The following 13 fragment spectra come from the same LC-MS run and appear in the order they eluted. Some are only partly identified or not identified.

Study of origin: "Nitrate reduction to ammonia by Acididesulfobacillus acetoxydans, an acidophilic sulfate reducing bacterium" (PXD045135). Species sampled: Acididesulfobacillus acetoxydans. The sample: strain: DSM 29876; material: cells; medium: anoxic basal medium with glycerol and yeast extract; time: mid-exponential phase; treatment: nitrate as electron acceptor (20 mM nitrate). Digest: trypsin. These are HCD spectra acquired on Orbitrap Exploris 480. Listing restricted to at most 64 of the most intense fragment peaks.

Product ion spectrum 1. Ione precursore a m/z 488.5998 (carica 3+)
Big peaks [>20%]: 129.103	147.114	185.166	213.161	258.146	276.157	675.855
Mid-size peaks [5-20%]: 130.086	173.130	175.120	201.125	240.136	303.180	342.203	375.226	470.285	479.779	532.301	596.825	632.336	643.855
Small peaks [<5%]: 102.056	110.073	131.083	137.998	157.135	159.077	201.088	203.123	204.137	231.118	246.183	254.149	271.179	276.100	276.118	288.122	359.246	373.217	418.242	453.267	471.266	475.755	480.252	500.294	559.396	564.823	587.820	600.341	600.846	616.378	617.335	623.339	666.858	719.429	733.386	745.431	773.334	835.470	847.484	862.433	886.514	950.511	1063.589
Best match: ISAELDM(ox)EGKKVK [secure, 99%]
Elemental formula: C62H110N16O22S
Precursor mass error: +5.1 ppm
Ion assignments: 102.06 [immonium E]; 129.10 [y1-H2O]; 130.09 [y1-NH3]; 147.11 [y1]; 173.13 [a2]; 201.13 [b2]; 246.18 [y2]; 254.15 [b3-H2O]; 288.12 [int(SAE)]; 418.24 [y7++]; 475.76 [y8++]; 532.30 [y9++]; 559.40 [y5]; 564.82 [y10-CH4SO++]; 587.82 [y10-H2O++]; 596.83 [y10++]; 600.34 [y11-CH4SO++]; 600.85 [y11-CH4SO++ isotope]; 623.34 [y11-H2O++]; 632.34 [y11++]; 643.86 [y12-CH4SO++]; 675.86 [y12++]; 835.47 [y7]; 950.51 [y8]; 1063.59 [y9]

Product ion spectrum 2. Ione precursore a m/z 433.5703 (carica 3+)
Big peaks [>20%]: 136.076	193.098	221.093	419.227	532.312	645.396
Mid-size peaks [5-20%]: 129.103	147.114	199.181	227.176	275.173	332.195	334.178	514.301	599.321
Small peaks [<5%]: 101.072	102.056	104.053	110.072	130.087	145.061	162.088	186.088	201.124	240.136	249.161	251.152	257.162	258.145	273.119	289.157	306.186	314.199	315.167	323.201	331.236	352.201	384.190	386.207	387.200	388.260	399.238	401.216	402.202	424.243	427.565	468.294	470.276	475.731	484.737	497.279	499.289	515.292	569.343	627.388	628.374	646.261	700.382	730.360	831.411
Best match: RLEAEMTHLAK [probable, 90%]
Elemental formula: C55H95N17O17S
Precursor mass error: +6.0 ppm
Ion assignments: 102.06 [immonium E]; 104.05 [immonium M]; 110.07 [immonium H]; 129.10 [y1-H2O]; 130.09 [y1-NH3]; 147.11 [y1]; 201.12 [y2-NH3]; 331.24 [y3]; 399.24 [b3]; 427.57 [precursor-H2O+++]; 468.29 [y4]; 470.28 [b4]; 475.73 [b8-H2O++]; 484.74 [b8++]; 569.34 [y5]; 599.32 [b5]; 700.38 [y6]; 730.36 [b6]; 831.41 [b7]
Looks chimeric with: GYILSGQK, charge 2, m/z 433.24; its peaks: 221.09 [b2]; 275.17 [y2]; 332.20 [y3]; 334.18 [b3]; 419.23 [y4]; 532.31 [y5]; 645.40 [y6]

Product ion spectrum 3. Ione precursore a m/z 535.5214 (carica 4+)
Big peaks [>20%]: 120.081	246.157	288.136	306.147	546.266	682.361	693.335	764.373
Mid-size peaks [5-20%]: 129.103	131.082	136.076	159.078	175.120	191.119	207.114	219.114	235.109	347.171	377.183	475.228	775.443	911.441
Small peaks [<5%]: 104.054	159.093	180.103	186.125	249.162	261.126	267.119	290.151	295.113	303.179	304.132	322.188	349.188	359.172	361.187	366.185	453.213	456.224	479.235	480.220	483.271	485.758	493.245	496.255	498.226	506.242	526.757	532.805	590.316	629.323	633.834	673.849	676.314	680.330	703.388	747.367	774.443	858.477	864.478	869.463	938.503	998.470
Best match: EGETVIM(ox)PSDVPHSLEARR [probable, 90%]
Elemental formula: C89H147N27O32S
Precursor mass error: +6.5 ppm
Ion assignments: 104.05 [immonium M]; 159.08 [a2]; 175.12 [y1]; 483.27 [y8++]; 498.23 [b5-H2O]; 532.81 [y9++]; 590.32 [y10++]; 629.32 [b6]; 633.83 [y11++]; 673.85 [y12-NH3++]; 682.36 [y12++]; 747.37 [y13-NH3++]
Looks chimeric with: ASFAFANDAR, charge 2, m/z 535.26; its peaks: 246.16 [y2]; 306.15 [b3]; 361.19 [y3]; 377.18 [b4]; 475.23 [y4]; 546.27 [y5]; 693.34 [y6]; 764.37 [y7]; 911.44 [y8]; 998.47 [y9]

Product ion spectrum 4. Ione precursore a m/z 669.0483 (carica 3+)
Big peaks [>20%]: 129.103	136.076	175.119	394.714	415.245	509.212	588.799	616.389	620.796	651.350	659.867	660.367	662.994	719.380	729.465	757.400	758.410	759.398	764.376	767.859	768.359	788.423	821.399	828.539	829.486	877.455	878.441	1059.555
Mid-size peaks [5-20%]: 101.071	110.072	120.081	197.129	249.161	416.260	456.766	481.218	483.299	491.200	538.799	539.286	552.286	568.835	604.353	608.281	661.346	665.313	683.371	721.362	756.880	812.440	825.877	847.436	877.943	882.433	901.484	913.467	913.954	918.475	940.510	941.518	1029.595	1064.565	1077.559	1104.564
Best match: GDQHVQVLVTVPTKLNEK [probable, 90%]
Elemental formula: C88H149N25O28
Precursor mass error: +11.3 ppm
Ion assignments: 101.07 [immonium Q]; 110.07 [immonium H]; 129.10 [y1-H2O]; 415.25 [y7++]; 539.29 [b10++]; 665.31 [b6]; 764.38 [b7]; 812.44 [y7-NH3]; 829.49 [y7]; 877.46 [b8]; 1029.60 [y9]; 1059.56 [b10-H2O]; 1077.56 [b10]
Looks chimeric with: EAGNHVISILGAR, charge 2, m/z 668.87; its peaks: 175.12 [y1]; 416.26 [y4]; 509.21 [b5]; 608.28 [b6]; 721.36 [b7]; 729.47 [y7]; 828.54 [y8]

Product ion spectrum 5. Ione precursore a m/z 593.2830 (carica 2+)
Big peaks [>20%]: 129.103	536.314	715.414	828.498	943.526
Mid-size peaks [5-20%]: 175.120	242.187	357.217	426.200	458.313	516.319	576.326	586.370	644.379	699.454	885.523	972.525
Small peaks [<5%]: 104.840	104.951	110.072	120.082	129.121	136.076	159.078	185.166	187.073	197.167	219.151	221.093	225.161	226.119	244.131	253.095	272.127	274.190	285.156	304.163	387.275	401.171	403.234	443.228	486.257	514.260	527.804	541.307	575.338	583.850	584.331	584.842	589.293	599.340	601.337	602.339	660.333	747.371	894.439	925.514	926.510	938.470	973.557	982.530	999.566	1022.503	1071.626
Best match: YGAFSAGELDR [probable, 90%]
Elemental formula: C52H76N14O18
Precursor mass error: +4.4 ppm
Ion assignments: 120.08 [immonium F]; 136.08 [immonium Y]; 175.12 [y1]; 221.09 [b2]; 403.23 [y3]; 514.26 [y4-H2O]; 589.29 [y5]; 660.33 [y6]; 747.37 [y7]; 894.44 [y8]; 1022.50 [y10]
Looks chimeric with: LKDELQALVR, charge 2, m/z 592.86; its peaks: 242.19 [b2]; 274.19 [y2]; 357.22 [b3]; 387.28 [y3]; 458.31 [y4]; 486.26 [b4]; 586.37 [y5]; 599.34 [b5]; 699.45 [y6]; 828.50 [y7]; 943.53 [y8]; 1071.63 [y9]

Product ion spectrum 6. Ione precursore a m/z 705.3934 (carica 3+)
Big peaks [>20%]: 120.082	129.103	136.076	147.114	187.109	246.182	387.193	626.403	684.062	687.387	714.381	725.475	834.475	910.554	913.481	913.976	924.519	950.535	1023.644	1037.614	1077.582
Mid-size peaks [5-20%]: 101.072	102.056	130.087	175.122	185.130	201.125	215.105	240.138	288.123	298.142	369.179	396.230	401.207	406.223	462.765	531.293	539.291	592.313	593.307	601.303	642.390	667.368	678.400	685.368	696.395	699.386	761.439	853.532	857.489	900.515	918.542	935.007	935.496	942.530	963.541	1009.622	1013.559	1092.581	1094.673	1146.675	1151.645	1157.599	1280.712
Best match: DVTERLPLINEKLAM(ox)EVK [secure, 99%]
Elemental formula: C92H160N24O30S
Precursor mass error: +6.2 ppm
Ion assignments: 102.06 [immonium E]; 129.10 [y1-H2O]; 130.09 [y1-NH3]; 147.11 [y1]; 187.11 [a2]; 215.11 [b2]; 246.18 [y2]; 298.14 [b3-H2O]; 406.22 [b7++]; 462.77 [b8++]; 539.29 [y9++]; 593.31 [y5]; 601.30 [b5]; 642.39 [y6-CH4SO]; 684.06 [precursor-CH4SO+++]; 696.40 [b12-NH3++]; 699.39 [precursor-H2O+++]; 714.38 [b6]; 761.44 [b13++]; 834.48 [y7]; 918.54 [y16-CH4SO++]; 924.52 [b8]; 935.01 [b16++]; 950.54 [y16++]; 963.54 [y8]; 1037.61 [b9]; 1077.58 [y9]; 1151.65 [b10]; 1280.71 [b11]

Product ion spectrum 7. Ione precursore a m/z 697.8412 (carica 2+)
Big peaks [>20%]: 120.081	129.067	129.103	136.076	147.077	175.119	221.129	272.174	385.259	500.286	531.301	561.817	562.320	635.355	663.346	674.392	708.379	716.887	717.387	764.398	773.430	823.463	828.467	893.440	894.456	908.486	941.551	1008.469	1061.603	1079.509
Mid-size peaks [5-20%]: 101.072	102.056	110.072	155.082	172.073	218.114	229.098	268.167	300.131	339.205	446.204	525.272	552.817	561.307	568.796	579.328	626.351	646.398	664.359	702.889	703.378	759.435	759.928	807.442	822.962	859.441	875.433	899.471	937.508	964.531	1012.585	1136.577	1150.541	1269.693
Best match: EEPMTVEGFLSR [probable, 90%]
Elemental formula: C60H95N15O21S
Precursor mass error: +9.4 ppm
Ion assignments: 102.06 [a1]; 120.08 [immonium F]; 175.12 [y1]; 568.80 [y10++]; 579.33 [y5]; 708.38 [y6]; 807.44 [y7]; 908.49 [y8]; 1136.58 [y10]

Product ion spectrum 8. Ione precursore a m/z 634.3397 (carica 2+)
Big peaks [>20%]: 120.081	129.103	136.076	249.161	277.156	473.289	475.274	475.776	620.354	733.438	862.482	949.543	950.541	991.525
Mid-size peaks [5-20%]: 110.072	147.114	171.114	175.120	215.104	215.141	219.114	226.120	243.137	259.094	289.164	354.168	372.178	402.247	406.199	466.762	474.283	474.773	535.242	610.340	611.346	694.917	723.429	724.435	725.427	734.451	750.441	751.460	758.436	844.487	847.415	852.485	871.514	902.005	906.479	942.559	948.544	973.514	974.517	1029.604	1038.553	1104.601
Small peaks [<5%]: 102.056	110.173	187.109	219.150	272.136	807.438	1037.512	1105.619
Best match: YIEELFALNR [secure, 99%]
Elemental formula: C59H90N14O17
Precursor mass error: +3.2 ppm
Ion assignments: 102.06 [immonium E]; 120.08 [immonium F]; 136.08 [immonium Y]; 175.12 [y1]; 215.14 [int(IE-CO)]; 219.11 [int(FA)]; 243.14 [int(IE)]; 249.16 [a2]; 259.09 [int(EE)]; 272.14 [y2-NH3]; 277.16 [b2]; 289.16 [y2]; 354.17 [int(IEE-H2O)]; 372.18 [int(IEE)]; 402.25 [y3]; 406.20 [b3]; 473.29 [y4]; 535.24 [b4]; 620.35 [y5]; 733.44 [y6]; 862.48 [y7]; 973.51 [y8-H2O]; 991.53 [y8]; 1104.60 [y9]

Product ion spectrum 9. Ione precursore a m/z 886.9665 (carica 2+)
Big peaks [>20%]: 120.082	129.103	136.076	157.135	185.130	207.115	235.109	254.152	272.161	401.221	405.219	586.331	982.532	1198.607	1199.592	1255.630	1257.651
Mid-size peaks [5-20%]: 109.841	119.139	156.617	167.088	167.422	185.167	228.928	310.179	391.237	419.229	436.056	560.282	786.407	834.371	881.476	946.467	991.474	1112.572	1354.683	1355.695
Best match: AISFVGSEPVAEYIYK [secure, 99%]
Elemental formula: C84H125N17O25
Precursor mass error: +8.6 ppm
Ion assignments: 120.08 [immonium F]; 129.10 [y1-H2O]; 136.08 [immonium Y]; 157.14 [a2]; 185.13 [b2]; 207.12 [int(SF-CO)]; 235.11 [int(SF)]; 254.15 [b3-H2O]; 272.16 [b3]; 310.18 [y2]; 391.24 [a4]; 401.22 [b4-H2O]; 419.23 [b4]; 586.33 [y4]; 786.41 [y6]; 982.53 [y8]; 1198.61 [y10]; 1255.63 [y11]; 1354.68 [y12]; 1355.70 [y12 isotope]

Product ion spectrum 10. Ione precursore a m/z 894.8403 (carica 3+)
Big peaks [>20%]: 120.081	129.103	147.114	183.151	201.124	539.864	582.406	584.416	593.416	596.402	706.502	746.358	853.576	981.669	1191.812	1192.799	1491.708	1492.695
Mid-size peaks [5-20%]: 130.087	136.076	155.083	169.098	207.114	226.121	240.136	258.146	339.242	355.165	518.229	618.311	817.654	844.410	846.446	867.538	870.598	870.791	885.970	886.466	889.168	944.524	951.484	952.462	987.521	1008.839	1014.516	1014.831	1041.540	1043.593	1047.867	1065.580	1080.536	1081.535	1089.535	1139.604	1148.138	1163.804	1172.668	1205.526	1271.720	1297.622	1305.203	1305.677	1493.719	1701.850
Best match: RIPLLIFKPIPGQEEENATFLEK [probable, 90%]
Elemental formula: C125H200N30O35
Precursor mass error: +7.4 ppm
Ion assignments: 120.08 [immonium F]; 129.10 [y1-H2O]; 130.09 [y1-NH3]; 147.11 [y1]; 155.08 [int(PG)]; 258.15 [y2-H2O]; 339.24 [int(KPI)]; 539.86 [b9++]; 593.42 [b5]; 596.40 [b10++]; 706.50 [b6]; 746.36 [y13++]; 853.58 [b7]; 889.17 [precursor-NH3+++]; 951.48 [y8]; 981.67 [b8]; 1065.58 [b19-NH3++]; 1080.54 [y9]; 1081.54 [y9 isotope]; 1163.80 [a10]; 1191.81 [b10]; 1491.71 [y13]; 1701.85 [y15]

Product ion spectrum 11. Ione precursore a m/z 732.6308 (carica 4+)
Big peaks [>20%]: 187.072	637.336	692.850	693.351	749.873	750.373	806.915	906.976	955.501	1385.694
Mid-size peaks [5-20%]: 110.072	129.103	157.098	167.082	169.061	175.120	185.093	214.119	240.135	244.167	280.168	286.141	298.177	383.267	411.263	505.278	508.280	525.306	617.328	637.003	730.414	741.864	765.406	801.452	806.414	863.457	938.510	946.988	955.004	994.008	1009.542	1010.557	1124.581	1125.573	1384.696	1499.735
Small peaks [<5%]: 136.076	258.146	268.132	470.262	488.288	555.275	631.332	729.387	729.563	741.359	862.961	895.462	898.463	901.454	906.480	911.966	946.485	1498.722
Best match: VNVTLEDGIPYLNHAEFHLPVGEAHR [uncertain, 60%]
Ion assignments: 110.07 [immonium H]; 136.08 [immonium Y]; 175.12 [y1]; 214.12 [b2]; 508.28 [y9++]; 637.34 [y11-H2O++]; 741.86 [y13-NH3++]; 750.37 [y13++]; 765.41 [y7]; 994.01 [y17++]
Looks chimeric with: EGVPSIINPYDAHALEEAIR, charge 3, m/z 732.05; its peaks: 187.07 [b2]; 286.14 [b3]; 488.29 [y4]; 617.33 [y5]; 730.41 [y6]; 801.45 [y7]; 938.51 [y8]; 1009.54 [y9]; 1124.58 [y10]; 1384.70 [y12]

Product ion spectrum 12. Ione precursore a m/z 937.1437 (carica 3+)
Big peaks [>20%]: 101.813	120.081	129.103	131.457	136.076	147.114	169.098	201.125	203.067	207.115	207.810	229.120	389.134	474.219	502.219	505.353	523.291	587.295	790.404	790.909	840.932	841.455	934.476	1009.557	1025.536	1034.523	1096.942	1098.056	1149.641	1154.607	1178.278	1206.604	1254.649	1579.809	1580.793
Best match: DSEGILGASLWTPDLPYKDDIFGTAK [probable, 90%]
Elemental formula: C128H193N29O42
Precursor mass error: +8.4 ppm
Ion assignments: 120.08 [immonium F]; 129.10 [y1-H2O]; 136.08 [immonium Y]; 147.11 [y1]; 201.13 [y2-NH3]; 203.07 [b2]; 229.12 [int(DL)]; 389.13 [b4]; 474.22 [a5]; 502.22 [b5]; 523.29 [y5]; 790.40 [y14++]; 790.91 [y14++ isotope]; 840.93 [y15++]; 1025.54 [y18-NH3++]; 1098.06 [y20++]; 1154.61 [y21++]; 1254.65 [y11]; 1579.81 [y14]

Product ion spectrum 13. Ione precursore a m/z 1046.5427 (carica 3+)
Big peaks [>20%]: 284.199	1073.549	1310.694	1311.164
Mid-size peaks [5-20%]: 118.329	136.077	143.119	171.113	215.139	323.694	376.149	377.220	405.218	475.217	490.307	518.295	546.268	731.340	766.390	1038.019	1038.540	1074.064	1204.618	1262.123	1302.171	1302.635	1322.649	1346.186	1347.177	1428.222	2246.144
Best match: GILYAPDYVANAGGLIQVADELQGYNKER [probable, 90%]
Elemental formula: C140H217N37O45
Precursor mass error: +7.4 ppm
Ion assignments: 136.08 [immonium Y]; 143.12 [a2]; 171.11 [b2]; 284.20 [b3]; 376.15 [int(PDY)]; 475.22 [int(PDYV)]; 490.31 [a5]; 518.30 [b5]; 766.39 [y6]; 1038.02 [y19++]; 1073.55 [y20++]; 1204.62 [y22++]; 1262.12 [y23++]; 1322.65 [y11]; 1346.19 [y25++]